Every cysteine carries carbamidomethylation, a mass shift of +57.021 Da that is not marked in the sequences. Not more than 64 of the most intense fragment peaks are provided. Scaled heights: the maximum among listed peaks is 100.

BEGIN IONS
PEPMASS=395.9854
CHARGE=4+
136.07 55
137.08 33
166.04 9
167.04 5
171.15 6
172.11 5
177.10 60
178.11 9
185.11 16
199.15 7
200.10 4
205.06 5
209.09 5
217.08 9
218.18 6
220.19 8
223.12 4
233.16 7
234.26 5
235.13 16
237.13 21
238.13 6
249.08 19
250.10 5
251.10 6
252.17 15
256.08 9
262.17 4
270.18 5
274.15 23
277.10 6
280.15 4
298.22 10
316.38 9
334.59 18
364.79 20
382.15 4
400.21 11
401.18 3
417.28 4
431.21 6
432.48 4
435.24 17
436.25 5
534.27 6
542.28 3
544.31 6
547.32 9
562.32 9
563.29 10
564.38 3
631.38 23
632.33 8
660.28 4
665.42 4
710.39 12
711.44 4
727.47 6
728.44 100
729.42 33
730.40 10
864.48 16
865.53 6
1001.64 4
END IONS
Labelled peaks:
y1 +R[Label:13C(6)15N(4)] 185.11
y2 +I 298.22
y3 +H 435.24
y4 +V 534.27
y5 +P 631.38
y5(2+) 316.38
y6 +P 728.44
y6(2+) 364.79
y7 +K[Label:13C(6)15N(2)] 864.48
y8 +H 1001.64
y8(3+) 334.59
b2 +GF 205.06
y2-H2O 280.15
y3-H2O 417.28
b5-H2O 562.32
a2 177.10
Y immonium 136.07
y3 13C 436.25
y6 13C 729.42
y7 13C 865.53
Leading candidate: GFIYVHK[Label:13C(6)15N(2)]PPVHIR[Label:13C(6)15N(4)]
Match probability: 99%
Modified residues: a heavy SILAC label on K7 and a heavy SILAC label on R13; Formula: C64[13C]12H115N15[15N]6O15; Intensity explained: 53%; Protein: FACT complex subunit SSRP1 (SSRP1, Q08945); Location: 358-370; Order not shown by the fragments: G1-F2, I3-V5

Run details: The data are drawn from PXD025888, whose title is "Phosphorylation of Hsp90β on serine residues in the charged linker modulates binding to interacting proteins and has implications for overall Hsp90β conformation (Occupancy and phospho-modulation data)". Sample origin: Homo sapiens. Spectra were acquired on Orbitrap Fusion. Low-resolution MS/MS; allow 0.5 m/z on fragment masses.